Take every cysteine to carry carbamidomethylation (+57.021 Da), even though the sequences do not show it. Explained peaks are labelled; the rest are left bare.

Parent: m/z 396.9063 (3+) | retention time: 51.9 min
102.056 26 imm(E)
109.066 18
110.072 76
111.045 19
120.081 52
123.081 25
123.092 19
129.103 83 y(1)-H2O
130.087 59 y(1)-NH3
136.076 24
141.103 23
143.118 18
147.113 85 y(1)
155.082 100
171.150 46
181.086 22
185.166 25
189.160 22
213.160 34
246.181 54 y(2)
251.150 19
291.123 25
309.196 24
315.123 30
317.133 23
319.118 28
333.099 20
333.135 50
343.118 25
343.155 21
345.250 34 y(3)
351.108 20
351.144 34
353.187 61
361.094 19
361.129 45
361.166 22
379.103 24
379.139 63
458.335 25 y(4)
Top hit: K(+114.04)M(+15.99)LEVLVVK - 0.99
PTMs: a diglycine remnant of ubiquitin on K1 and oxidation on M2
Monoisotopic mass: 1187.6948 Da
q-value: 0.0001
Protein: Transient receptor potential cation channel subfamily M member 2 (TRPM2, O94759)
Protein positions: 1370-1378
Species: Homo sapiens

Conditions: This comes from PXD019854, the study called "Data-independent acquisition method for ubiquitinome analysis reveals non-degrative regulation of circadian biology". Sample origin: Homo sapiens. Sample details: strain: U2OS; material: cells; treatment: MG132 (proteasome inhibitor); dose: 10 µM; time: 4 h; medium: DMEM with 10% fetal bovine serum; extract: diGly (K-ε-GG) antibody enrichment; fraction: pool P2. Digestion protease: trypsin. Instrument and fragmentation method: Q Exactive, HCD.